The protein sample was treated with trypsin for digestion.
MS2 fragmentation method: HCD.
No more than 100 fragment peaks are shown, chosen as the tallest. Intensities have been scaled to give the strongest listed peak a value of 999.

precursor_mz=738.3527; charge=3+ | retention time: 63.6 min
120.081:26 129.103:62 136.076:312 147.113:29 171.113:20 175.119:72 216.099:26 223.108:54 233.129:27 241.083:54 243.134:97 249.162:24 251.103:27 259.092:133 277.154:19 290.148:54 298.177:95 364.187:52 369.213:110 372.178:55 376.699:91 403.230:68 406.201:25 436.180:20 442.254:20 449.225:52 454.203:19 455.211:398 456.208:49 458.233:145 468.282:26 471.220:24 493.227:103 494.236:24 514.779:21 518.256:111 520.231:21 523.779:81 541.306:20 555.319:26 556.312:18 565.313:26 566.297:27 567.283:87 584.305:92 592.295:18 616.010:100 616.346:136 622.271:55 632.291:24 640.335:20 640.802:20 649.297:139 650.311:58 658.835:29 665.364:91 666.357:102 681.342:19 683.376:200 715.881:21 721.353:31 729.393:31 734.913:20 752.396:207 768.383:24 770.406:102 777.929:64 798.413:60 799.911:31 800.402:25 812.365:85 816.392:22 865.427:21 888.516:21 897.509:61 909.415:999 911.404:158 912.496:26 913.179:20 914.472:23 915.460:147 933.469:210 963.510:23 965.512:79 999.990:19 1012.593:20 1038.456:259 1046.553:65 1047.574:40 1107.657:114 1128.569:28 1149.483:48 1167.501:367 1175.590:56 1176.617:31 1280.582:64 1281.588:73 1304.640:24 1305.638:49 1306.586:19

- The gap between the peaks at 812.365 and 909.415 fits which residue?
  The interval measures 97.050 and matches proline (P), residue mass 97.053.

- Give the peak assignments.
  y1 175.119; y2 290.148; y3 403.230; y4 518.256; y5 649.297; y6 812.365; y7 909.415; y7 2+ 455.211; y8 1038.456; y9 1167.501; y10 1280.582; y10 2+ 640.802; b2 216.099; b5 471.220; b6 584.305; b7 683.376; b8 770.406; b9 933.469; b10 1046.553; b11 1175.590; b12 1304.640; y9-H2O 1149.483; b6-H2O 566.297; b6-NH3 567.283; b7-H2O 665.364; b8-H2O 752.396; b9-H2O 915.460; a6 556.312; internal SY-CO 223.108; internal EE-H2O 241.083; internal IE 243.134; internal YI-CO 249.162; internal SY 251.103; internal EE 259.092; internal YI 277.154; internal SYI 364.187; internal PSAL 369.213; internal IEE 372.178; internal YIE 406.201; internal PSALV 468.282; internal SYIE 493.227; internal PSALVS 555.319; immonium Y 136.076; y10 isotope 1281.588

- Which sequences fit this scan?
  QSPSALVSYIEEPYMDIDR
Match confidence: confident, 99%

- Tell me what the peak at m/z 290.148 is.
  m/z 290.148 is y2: the last 2 residues (DR), charge 1+.

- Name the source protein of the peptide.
  Short transient receptor potential channel 4-associated protein (TRPC4AP, Q8TEL6), residues 774 to 792.

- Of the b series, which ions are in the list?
  b2, b5, b6, b7, b8, b9, b10, b11 and b12.